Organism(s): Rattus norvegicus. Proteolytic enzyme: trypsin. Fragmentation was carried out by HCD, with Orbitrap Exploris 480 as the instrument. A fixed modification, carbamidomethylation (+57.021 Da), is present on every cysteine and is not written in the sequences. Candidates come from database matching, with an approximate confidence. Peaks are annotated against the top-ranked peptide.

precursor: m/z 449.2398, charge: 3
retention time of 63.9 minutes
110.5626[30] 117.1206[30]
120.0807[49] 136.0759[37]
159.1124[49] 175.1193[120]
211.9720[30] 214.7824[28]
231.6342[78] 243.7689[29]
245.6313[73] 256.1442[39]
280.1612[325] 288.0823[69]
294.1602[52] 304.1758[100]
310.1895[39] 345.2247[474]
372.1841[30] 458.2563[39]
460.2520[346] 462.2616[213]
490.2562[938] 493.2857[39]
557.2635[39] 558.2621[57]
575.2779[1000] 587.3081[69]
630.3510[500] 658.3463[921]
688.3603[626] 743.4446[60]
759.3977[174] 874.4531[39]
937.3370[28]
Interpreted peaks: y1 (175.1193), y3 (345.2247), y4 (460.2520), y5 (575.2779), y6 (688.3603), y7 (759.3977), b2 (304.1758), b3 (490.2562), b3++ (245.6313), b4 (587.3081), b4++ (294.1602), b5 (658.3463), y5-H2O (557.2635), a3 (462.2616), a5 (630.3510), internal DDG (288.0823), F immonium (120.0807)
Peptide: RFWPAIDDGLR
Chance of being right: 99%
Mass error: +2.7 ppm | Share of listed intensity explained: 85% | Bonds covered: 8 of 10 | Source protein: 5'-3' exonuclease PLD3 (Pld3, Q5FVH2) | Species: Rattus norvegicus | Measured neutral mass: 1344.698 Da | Residues whose order the peaks leave open: R1-F2, G9-L10